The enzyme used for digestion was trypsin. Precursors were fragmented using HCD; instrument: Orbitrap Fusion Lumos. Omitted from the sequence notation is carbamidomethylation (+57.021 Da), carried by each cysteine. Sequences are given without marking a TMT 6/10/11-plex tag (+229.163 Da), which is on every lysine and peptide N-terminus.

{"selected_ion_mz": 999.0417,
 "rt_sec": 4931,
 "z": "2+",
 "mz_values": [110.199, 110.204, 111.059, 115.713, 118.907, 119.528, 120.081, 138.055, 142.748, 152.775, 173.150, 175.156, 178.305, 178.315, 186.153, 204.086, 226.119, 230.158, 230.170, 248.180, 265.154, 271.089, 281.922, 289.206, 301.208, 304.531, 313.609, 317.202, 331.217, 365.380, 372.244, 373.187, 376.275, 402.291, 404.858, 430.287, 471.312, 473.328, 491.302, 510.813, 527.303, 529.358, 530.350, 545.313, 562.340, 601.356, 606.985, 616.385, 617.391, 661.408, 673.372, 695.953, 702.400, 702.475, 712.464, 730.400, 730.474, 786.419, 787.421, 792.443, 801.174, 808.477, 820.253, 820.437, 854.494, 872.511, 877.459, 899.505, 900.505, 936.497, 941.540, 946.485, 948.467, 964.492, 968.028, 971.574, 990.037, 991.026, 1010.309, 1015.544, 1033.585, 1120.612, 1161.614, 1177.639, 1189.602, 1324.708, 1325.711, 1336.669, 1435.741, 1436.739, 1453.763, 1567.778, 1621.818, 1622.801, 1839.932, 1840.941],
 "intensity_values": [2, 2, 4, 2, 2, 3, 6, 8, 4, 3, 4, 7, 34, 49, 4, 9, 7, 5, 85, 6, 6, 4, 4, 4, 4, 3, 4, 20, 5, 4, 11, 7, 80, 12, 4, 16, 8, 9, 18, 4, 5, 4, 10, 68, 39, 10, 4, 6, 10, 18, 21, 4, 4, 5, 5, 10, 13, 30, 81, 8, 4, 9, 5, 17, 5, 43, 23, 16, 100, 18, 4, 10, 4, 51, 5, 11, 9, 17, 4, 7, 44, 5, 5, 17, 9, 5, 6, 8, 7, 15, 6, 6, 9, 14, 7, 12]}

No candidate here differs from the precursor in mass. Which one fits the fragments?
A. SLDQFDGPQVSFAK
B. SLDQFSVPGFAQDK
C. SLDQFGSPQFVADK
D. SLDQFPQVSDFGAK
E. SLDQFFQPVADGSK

C
Matched b and y fragment ions: 10 for A, 11 for B, 20 for C, 10 for D and 10 for E.

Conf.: very high
Marked peaks:
120.081	F immonium
230.170	tag ion
289.206	a1
317.202	b1
373.187	internal PQF
376.275	y1
402.291	a2
430.287	b2
491.302	y2
527.303	b3-H2O
545.313	b3
562.340	y3
661.408	y4
673.372	b4
792.443	a5
808.477	y5
820.437	b5
877.459	b6
936.497	a7
946.485	b7-H2O
964.492	b7
990.037	parent-H2O++
1033.585	y7
1120.612	y8
1161.614	a9
1177.639	y9
1189.602	b9
1324.708	y10
1325.711	y10 isotope
1336.669	b10
1435.741	b11
1621.818	b13